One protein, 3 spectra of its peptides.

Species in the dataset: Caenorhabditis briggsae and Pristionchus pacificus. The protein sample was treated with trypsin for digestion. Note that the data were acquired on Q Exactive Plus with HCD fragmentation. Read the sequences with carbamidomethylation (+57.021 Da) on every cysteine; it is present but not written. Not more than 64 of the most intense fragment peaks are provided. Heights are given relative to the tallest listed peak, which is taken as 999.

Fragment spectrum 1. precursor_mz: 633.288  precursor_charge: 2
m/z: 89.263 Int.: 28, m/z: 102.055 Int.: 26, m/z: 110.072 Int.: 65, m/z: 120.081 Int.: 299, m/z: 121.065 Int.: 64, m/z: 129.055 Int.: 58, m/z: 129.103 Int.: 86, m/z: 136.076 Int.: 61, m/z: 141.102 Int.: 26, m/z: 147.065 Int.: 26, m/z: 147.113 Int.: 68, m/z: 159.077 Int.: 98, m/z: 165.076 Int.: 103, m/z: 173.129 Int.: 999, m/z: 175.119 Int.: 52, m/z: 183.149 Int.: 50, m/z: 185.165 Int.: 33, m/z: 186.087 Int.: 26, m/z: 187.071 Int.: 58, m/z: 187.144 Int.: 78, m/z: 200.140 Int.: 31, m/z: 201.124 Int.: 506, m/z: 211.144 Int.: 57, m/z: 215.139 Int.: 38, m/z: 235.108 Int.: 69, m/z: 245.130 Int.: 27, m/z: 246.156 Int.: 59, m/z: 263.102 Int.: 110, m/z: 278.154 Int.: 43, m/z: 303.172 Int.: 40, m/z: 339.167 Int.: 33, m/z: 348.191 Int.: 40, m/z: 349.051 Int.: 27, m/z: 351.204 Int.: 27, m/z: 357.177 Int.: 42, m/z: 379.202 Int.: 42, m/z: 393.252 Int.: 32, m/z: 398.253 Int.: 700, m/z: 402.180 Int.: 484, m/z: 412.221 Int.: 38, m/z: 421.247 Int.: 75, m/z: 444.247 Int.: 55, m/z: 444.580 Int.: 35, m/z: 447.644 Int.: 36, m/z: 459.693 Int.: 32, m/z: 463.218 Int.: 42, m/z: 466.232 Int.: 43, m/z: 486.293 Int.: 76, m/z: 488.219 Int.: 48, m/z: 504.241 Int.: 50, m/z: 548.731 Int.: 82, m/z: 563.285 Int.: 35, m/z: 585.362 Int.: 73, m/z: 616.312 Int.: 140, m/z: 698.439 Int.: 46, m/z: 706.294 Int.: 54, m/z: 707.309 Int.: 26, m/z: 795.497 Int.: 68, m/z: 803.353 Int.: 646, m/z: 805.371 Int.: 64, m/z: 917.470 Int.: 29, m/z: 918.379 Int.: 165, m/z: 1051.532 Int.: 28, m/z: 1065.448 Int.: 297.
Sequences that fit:
  SIFDPSDEEAR	very high
Annotated peaks: E immonium at 102.055 | F immonium at 120.081 | a2 at 173.129 | y1 at 175.119 | b2 at 201.124 | internal FD-CO at 235.108 | y2 at 246.156 | internal FD at 263.102 | b3 at 348.191 | y7 2+ at 402.180 | y8 2+ at 459.693 | b4 at 463.218 | y4 at 504.241 | y6 at 706.294 | y7 at 803.353 | y8 at 918.379 | y9 at 1065.448

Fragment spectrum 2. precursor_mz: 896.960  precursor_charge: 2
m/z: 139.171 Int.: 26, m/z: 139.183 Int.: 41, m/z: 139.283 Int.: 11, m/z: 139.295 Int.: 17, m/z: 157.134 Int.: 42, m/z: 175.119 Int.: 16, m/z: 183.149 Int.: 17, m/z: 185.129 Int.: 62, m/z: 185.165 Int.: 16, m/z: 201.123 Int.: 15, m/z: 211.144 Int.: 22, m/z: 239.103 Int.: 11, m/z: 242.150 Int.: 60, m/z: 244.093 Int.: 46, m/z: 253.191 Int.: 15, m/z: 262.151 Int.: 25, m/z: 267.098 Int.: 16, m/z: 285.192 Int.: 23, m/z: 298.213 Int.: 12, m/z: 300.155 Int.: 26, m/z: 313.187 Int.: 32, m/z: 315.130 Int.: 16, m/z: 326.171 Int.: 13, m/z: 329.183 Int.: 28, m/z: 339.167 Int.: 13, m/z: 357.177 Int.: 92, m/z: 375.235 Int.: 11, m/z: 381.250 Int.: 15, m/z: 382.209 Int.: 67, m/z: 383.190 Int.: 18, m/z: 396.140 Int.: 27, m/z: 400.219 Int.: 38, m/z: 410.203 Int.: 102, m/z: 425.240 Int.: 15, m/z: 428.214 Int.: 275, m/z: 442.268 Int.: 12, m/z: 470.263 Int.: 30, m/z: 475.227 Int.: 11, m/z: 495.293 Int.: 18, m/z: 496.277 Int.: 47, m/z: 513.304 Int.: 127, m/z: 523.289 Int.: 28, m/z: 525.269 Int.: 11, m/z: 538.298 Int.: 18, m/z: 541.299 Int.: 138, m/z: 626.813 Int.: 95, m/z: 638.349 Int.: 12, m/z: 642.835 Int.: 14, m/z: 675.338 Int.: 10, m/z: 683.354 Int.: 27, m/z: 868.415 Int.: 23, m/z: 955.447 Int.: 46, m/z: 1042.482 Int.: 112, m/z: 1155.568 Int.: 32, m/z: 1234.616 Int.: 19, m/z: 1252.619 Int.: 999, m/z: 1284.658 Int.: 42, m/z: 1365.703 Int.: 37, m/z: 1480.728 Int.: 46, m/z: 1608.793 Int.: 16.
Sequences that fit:
  ALGADIPISSSNEYISR	very high
Annotated peaks: a2 at 157.134 | y1 at 175.119 | internal IP-CO at 183.149 | b2 at 185.129 | internal IS at 201.123 | internal IP at 211.144 | b3 at 242.150 | internal NE at 244.093 | y2 at 262.151 | a4 at 285.192 | internal ADI at 300.155 | b4 at 313.187 | internal DIP at 326.171 | internal LGAD at 357.177 | y3 at 375.235 | a5 at 400.219 | b5-H2O at 410.203 | b5 at 428.214 | a6 at 513.304 | b6-H2O at 523.289 | y4 at 538.298 | b6 at 541.299 | y11 2+ at 626.813 | b7 at 638.349 | y12 2+ at 683.354 | y7 at 868.415 | y8 at 955.447 | y9 at 1042.482 | y10 at 1155.568 | y11-H2O at 1234.616 | y11 at 1252.619 | y12 at 1365.703 | y13 at 1480.728 | y15 at 1608.793

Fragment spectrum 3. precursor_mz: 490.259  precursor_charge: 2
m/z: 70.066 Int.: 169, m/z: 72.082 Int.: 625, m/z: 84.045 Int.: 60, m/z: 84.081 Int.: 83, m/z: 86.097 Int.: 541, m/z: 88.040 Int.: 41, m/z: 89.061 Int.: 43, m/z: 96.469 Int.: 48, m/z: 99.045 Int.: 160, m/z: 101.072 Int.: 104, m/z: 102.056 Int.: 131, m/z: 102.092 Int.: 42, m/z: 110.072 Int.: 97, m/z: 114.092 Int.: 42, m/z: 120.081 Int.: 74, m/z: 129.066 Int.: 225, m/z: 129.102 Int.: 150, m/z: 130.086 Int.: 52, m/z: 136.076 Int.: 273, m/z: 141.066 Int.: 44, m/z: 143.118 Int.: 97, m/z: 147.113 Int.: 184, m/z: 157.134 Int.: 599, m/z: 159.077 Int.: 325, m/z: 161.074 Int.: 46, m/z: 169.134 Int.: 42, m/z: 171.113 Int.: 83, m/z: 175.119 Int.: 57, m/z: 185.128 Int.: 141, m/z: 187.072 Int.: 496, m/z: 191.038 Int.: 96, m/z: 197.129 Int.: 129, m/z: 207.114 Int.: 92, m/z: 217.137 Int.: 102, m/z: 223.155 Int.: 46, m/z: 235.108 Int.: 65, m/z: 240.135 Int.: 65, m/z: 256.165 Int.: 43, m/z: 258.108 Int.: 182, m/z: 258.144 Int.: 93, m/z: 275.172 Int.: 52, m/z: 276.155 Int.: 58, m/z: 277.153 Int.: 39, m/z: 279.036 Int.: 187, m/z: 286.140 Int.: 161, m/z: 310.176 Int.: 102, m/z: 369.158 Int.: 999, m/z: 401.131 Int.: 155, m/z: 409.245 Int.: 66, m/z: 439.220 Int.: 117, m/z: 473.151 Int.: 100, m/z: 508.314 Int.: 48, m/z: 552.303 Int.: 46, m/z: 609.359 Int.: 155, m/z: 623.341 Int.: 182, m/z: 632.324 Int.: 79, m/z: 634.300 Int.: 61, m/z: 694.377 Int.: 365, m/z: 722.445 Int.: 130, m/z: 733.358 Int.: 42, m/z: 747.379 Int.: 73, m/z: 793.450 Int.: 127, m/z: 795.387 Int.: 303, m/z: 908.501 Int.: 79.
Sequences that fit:
  DAVAAIYEK	very high
Annotated peaks: V immonium at 72.082 | E-H2O immonium at 84.045 | K-NH3 immonium at 84.081 | L/I immonium at 86.097 | a1 at 88.040 | E immonium at 102.056 | y1-H2O at 129.102 | y1-NH3 at 130.086 | Y immonium at 136.076 | y1 at 147.113 | a2 at 159.077 | b2 at 187.072 | internal AAI at 256.165 | a3 at 258.144 | y2 at 276.155 | b3 at 286.140 | y3 at 439.220 | y4 at 552.303 | y5 at 623.341 | y6 at 694.377 | y7 at 793.450
Looks chimeric with: AGEITVVYK [z=2] - b2 at 129.066 | b3 at 258.108 | y2 at 310.176 | y3 at 409.245 | y4 at 508.314 | y5 at 609.359 | y6 at 722.445

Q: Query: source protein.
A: Hydroxyacid-oxoacid transhydrogenase, mitochondrial (WBGene00095430, A0A2A6C2R1, Pristionchus pacificus).

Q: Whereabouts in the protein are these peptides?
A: SIFDPSDEEAR (260-270), ALGADIPISSSNEYISR (349-365), DAVAAIYEK (412-420).

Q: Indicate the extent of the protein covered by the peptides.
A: Out of 425 residues, 37; that is 9%.